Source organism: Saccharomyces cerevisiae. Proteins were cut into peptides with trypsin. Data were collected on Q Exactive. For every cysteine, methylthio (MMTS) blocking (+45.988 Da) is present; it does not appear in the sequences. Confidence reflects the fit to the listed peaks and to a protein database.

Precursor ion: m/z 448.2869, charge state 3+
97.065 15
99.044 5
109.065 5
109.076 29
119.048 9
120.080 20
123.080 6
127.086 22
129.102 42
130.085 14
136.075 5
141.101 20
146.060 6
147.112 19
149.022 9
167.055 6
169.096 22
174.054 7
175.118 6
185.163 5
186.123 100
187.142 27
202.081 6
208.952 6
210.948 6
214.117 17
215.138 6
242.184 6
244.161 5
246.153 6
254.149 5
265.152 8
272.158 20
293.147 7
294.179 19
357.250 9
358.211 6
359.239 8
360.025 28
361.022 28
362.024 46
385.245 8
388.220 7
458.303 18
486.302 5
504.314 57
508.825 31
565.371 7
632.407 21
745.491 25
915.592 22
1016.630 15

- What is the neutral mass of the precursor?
  The value is 1341.839 Da, the product of (m/z − 1.00728) and 3.

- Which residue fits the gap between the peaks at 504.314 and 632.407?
  gap=128.093; residue=lysine (K); residue mass=128.095

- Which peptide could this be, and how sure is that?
  NVITGLIKPLFK
Chance of being right: 99%

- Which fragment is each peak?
  147.11 is y1; 294.18 is y2; 504.31 is y4; 632.41 is y5; 745.49 is y6; 915.59 is y8; 458.30 is y8^2; 508.83 is y9^2; 565.37 is y10^2; 214.12 is b2; 129.10 is y1-H2O; 130.09 is y1-NH3; 486.30 is y4-H2O; 186.12 is a2; 187.14 is internal IT-CO; 215.14 is internal IT; 242.18 is internal IK; 254.15 is internal ITG-H2O; 272.16 is internal ITG; 358.21 is internal PLF; 385.25 is internal ITGL; 120.08 is imm F

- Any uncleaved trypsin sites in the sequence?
  The peptide contains none.